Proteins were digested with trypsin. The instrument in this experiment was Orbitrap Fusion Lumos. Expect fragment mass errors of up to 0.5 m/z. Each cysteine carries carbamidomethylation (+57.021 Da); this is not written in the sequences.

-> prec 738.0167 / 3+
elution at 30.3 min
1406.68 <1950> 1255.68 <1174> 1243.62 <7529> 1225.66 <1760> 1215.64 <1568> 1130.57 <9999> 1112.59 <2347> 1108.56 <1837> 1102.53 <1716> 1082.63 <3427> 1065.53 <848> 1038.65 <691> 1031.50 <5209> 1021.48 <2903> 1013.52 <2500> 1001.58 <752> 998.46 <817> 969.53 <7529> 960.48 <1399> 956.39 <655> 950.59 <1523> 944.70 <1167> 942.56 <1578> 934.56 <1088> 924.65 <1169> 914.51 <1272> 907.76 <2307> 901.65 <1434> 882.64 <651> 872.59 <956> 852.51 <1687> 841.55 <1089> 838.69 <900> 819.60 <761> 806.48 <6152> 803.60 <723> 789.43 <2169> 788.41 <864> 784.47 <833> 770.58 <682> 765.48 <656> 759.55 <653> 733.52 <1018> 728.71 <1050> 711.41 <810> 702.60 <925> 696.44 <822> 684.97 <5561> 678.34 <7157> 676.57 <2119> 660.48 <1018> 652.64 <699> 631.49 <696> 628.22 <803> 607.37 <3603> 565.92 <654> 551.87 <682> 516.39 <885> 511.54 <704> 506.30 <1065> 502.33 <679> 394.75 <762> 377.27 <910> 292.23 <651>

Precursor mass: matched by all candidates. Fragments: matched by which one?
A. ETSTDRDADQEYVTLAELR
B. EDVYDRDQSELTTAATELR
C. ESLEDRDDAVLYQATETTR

C (ESLEDRDDAVLYQATETTR).

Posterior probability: 0.99
Marked peaks:
y3	377.27
y4	506.30
b9^2	516.39
b10^2	565.92
y5	607.37
y6	678.34
y7-H2O	788.41
y7-NH3	789.43
b14^2	803.60
y7	806.48
b8	960.48
y8	969.53
y17^2	998.46
b9-H2O	1013.52
b9	1031.50
y9	1082.63
b10-H2O	1112.59
b10	1130.57
b11-H2O	1225.66
b11	1243.62
b12	1406.68